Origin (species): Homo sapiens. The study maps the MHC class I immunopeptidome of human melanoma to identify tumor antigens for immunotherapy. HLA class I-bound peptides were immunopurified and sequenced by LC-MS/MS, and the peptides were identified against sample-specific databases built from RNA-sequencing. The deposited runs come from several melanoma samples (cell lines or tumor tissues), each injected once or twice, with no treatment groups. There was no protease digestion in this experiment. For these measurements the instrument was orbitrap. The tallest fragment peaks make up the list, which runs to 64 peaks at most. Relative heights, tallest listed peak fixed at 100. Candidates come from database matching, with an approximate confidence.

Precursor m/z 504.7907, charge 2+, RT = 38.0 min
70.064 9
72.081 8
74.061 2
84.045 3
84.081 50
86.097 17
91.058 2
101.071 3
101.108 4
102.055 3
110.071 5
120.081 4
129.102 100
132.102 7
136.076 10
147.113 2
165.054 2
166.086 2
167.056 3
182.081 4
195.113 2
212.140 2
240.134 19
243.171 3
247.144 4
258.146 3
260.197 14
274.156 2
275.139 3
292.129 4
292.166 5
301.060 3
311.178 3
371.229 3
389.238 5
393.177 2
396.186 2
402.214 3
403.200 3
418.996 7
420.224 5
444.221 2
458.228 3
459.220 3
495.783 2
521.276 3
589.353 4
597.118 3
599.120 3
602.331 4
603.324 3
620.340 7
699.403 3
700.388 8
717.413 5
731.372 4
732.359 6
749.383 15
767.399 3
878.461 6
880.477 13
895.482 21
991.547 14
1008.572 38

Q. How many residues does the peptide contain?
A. Its length is 8 residues.

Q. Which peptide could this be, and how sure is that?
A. KYQTVEKL
Match confidence: confident, 99%

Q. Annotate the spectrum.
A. 72.081 Imm-V, 74.061 Imm-T, 84.045 Imm-E-18, 84.081 Imm-K-17, 86.097 Imm-L/I, 101.071 Imm-Q, 101.108 a1, 102.055 Imm-E, 132.102 y1, 136.076 Imm-Y, 243.171 y2-17, 260.197 y2, 274.156 b2-18, 275.139 b2-17, 292.166 b2, 371.229 y3-18, 389.238 y3, 393.177 int. YQT, 402.214 b3-18, 403.200 b3-17, 420.224 b3, 495.783 prec-18^2, 521.276 b4, 589.353 y5, 602.331 b5-18, 620.340 b5, 699.403 y6-18, 700.388 y6-17, 717.413 y6, 731.372 b6-18, 732.359 b6-17, 749.383 b6, 880.477 y7, 1008.572 prec

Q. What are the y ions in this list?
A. y1, y2, y3, y5, y6 and y7.

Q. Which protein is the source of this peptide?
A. Probable ATP-dependent RNA helicase DDX47 (DDX47, Q9H0S4), residues 231 to 238.

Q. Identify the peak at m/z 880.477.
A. The m/z 880.477 peak is y7, meaning the last 7 residues (YQTVEKL), charge 1+.